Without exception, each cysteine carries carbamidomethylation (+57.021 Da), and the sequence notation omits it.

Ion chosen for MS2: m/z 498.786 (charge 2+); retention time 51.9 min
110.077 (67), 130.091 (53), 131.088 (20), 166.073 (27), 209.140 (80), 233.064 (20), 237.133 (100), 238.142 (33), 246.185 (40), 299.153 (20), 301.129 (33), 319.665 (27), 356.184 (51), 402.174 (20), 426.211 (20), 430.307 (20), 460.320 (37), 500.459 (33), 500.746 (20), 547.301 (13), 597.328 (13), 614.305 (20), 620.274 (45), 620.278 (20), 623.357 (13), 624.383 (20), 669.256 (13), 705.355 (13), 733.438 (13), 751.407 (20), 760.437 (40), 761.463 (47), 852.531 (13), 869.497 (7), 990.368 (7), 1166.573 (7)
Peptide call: HVHYTLVK, probability 99%
PTMs: none
Theoretical neutral mass: 995.5553 Da
Share of listed intensity explained: 56%
Bond coverage: 5 of 7
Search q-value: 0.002
Precursor neutral mass: 995.557 Da
Annotation:
mz,ion
110.077,a1
130.091,y1-NH3
209.140,a2
237.133,b2
246.185,y2
301.129,internal HY
319.665,b5^2
356.184,b3-H2O
460.320,y4
620.278,b5-H2O
623.357,y5
751.407,b6
760.437,y6

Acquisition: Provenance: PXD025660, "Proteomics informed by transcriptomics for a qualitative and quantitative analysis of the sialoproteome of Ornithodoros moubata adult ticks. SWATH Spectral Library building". Sample organism: Ornithodoros moubata. The study characterises the saliva proteome of adult female and male Ornithodoros moubata soft ticks to find candidate antigens for anti-tick vaccines. Three biological replicate saliva pools per sex were analysed by DDA LC-MS/MS and SWATH-MS, with a pooled sample used to build the SWATH spectral library. This dataset holds the library-building run. Pilocarpine-stimulated saliva; in-solution trypsin digestion (DTT, iodoacetamide); pooled digest analysed by nanoLC C18, 45 min gradient, positive ESI on TripleTOF 6600+ in DDA mode (top 100) for spectral library. enzyme=trypsin. The instrument in this experiment was TripleTOF 6600.